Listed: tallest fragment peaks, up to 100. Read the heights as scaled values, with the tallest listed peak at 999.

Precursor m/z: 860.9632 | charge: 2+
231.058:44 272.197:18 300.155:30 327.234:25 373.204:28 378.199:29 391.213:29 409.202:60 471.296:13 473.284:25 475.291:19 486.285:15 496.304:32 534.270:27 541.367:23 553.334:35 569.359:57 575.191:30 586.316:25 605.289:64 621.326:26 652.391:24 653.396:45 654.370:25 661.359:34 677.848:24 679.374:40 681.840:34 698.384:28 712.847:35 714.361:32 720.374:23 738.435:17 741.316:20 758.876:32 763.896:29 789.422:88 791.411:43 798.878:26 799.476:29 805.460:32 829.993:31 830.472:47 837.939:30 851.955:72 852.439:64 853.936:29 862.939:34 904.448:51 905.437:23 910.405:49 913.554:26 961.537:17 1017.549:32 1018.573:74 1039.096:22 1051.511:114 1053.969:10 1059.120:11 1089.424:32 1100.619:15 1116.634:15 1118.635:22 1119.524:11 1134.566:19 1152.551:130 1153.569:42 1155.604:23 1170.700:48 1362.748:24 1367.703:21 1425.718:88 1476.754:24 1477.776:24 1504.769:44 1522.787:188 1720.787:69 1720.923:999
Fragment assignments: {"300.155": "int(DAI)", "569.359": "b5", "605.289": "y5", "652.391": "b6-H2O", "653.396": "b6-NH3", "789.422": "y7", "799.476": "b7-H2O", "851.955": "precursor-H2O^2", "852.439": "precursor-NH3^2", "904.448": "y8", "1051.511": "y9", "1116.634": "b10", "1134.566": "y10-H2O", "1152.551": "y10", "1362.748": "b12", "1477.776": "b13", "1504.769": "y13-H2O", "1522.787": "y13", "1720.923": "precursor"}
Ranked matches:
#1 VVVGK[+86.0368]TFDAIVM[+15.9949]DPK	90%
Monoisotopic mass: 1719.9117 Da
Matched intensity: 54%
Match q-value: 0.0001
Protein match: Protein disulfide-isomerase A4 (Pdia4, P08003)
Measured neutral mass: 1719.912 Da

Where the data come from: Species sampled: Mus musculus. Sample details: material: kidney. Cleaved with trypsin. These spectra were measured on timsTOF Pro. Note that fragments of known charge are reported as if singly charged.